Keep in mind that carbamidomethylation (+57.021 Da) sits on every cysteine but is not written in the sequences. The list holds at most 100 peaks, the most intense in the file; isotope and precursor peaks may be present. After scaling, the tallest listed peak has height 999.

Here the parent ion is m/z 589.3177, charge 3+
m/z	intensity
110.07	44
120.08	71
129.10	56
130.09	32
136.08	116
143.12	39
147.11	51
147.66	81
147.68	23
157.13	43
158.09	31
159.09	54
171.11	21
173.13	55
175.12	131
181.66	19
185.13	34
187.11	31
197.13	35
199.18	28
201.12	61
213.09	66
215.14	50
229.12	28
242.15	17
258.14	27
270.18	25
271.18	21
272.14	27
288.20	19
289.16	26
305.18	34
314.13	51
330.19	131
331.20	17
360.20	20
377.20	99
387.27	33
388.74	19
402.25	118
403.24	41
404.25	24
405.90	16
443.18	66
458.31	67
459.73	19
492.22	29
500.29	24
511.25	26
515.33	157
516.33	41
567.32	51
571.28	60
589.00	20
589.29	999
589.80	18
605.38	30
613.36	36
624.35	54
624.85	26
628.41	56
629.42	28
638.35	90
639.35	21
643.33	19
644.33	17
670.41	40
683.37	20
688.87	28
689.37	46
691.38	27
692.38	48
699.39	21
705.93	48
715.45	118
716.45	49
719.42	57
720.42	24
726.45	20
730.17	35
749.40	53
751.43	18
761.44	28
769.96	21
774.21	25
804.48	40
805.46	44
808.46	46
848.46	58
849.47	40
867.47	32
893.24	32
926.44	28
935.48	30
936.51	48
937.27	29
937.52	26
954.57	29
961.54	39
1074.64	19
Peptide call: IGVLGAGMMGAGIAYVSAK
Probability correct: 0.99
PTMs: none; Formula: C78H132N20O22S2; Calculated mass: 1764.9266 Da; Precursor error: +2.6 ppm; Bonds covered: 11 of 18; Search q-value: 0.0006; Protein match: Probable fatty oxidation protein FadB (fadB, O53872); Residues: 328-346; Observed mass: 1764.931 Da; Residues the ladder does not order: I1-G2, L4-M8, G10-A11, S17-A18
Peak labels:
136.08 → Imm-Y
638.35 → y6
201.12 → y2-NH3
129.10 → y1-H2O
147.11 → y1
567.32 → y5
936.51 → y10
808.46 → y8
143.12 → a2
305.18 → y3
130.09 → y1-NH3
937.52 → y10 iso1
270.18 → b3
404.25 → y4
171.11 → b2
639.35 → y6 iso1
699.39 → b8
751.43 → y7

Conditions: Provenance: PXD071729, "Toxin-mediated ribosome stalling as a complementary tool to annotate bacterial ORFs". The material is from Mycobacterium tuberculosis H37Rv. The digest was prepared with trypsin. Instrument used: Orbitrap Eclipse.